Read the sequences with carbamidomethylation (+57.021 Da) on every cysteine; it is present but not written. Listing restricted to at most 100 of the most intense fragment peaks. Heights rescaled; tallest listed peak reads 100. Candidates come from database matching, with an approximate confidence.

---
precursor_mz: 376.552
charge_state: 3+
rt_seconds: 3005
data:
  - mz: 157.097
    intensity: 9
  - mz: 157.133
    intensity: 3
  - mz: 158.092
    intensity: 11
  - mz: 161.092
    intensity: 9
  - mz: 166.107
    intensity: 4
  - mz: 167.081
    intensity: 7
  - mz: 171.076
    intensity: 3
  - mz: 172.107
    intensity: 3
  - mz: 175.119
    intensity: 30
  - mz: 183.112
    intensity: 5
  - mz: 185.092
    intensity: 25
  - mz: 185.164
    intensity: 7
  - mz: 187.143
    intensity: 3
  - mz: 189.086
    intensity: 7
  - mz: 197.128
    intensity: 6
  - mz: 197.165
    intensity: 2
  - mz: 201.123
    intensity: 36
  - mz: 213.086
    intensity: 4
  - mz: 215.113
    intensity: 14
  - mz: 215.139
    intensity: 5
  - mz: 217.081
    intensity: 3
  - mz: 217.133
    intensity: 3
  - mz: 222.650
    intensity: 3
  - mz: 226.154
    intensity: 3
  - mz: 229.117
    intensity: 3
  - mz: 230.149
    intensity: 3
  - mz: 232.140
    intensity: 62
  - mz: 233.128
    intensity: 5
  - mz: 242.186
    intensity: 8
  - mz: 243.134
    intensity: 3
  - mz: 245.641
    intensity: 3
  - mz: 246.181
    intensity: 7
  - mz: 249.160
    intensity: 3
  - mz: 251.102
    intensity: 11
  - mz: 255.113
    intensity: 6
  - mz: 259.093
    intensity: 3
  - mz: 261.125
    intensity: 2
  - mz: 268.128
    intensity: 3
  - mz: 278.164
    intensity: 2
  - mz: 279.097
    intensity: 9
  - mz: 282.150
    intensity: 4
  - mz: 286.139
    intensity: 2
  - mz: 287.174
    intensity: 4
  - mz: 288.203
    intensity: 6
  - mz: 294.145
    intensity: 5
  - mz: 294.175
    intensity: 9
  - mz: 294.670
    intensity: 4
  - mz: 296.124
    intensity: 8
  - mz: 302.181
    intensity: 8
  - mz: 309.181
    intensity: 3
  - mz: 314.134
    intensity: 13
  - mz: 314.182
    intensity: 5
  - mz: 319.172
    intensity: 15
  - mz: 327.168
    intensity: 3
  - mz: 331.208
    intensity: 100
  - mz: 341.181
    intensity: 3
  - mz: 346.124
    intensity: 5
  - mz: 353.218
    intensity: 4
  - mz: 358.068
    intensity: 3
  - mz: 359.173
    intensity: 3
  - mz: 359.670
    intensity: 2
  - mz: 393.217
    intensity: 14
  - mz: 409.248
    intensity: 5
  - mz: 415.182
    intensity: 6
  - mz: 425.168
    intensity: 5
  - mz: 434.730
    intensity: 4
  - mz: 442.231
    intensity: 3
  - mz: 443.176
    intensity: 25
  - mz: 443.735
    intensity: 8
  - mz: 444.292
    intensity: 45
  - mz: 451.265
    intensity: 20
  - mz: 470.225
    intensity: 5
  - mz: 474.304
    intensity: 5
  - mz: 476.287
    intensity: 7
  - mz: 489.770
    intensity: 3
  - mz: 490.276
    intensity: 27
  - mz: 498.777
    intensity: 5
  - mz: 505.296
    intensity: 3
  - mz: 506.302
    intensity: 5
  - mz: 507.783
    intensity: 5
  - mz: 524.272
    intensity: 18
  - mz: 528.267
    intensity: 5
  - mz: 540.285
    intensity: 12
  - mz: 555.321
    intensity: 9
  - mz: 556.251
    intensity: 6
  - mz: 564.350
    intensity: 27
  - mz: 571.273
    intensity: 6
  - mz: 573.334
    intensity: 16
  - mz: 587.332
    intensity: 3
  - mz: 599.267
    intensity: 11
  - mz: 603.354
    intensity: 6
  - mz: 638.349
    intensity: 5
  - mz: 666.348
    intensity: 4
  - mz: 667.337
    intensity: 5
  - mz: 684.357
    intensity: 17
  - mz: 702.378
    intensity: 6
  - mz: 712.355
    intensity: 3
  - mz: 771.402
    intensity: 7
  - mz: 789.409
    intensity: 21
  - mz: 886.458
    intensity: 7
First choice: LKPSEELVGR (confidence 99%)
Modified residues: none
Matched intensity: 54%
Backbone bonds with an ion: 9 of 9
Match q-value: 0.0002
Observed mass: 1126.634 Da
Peptide ends: one end was not made by the enzyme
Residues the ladder does not order: none
Identified fragments: 157.097 is int VG, 158.092 is y1-NH3, 166.107 is y3^2+, 167.081 is int PS-H2O, 175.119 is y1, 185.092 is int PS, 189.086 is int SE-CO, 215.113 is y2-NH3, 215.139 is int EL-CO, 217.081 is int SE, 222.650 is y4^2+, 226.154 is int KP, 232.140 is y2, 242.186 is b2, 243.134 is int EL, 259.093 is int EE, 287.174 is y5^2+, 296.124 is int PSE-H2O, 314.134 is int PSE, 314.182 is y3-NH3, 331.208 is y3, 346.124 is int SEE, 409.248 is b4-NH3, 434.730 is y8-H2O^2+, 442.231 is int KPSE, 443.176 is int PSEE, 443.735 is y8^2+, 444.292 is y4, 498.777 is y9-H2O^2+, 507.783 is y9^2+, 573.334 is y5, 666.348 is b6-H2O, 684.357 is b6, 702.378 is y6, 771.402 is y7-H2O, 789.409 is y7, 886.458 is y8

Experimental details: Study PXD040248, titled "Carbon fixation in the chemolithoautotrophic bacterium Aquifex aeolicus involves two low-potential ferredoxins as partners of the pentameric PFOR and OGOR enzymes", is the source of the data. The sample comes from Aquifex aeolicus. Sample details: strain: VF5; material: cells; medium: SME mineral medium with thiosulfate under H2/CO2; time: late exponential phase; extract: total protein extract (5% SDS), S-Trap digestion. The protease here was trypsin. Mass spectrometer: Q Exactive. Fragmentation method: HCD.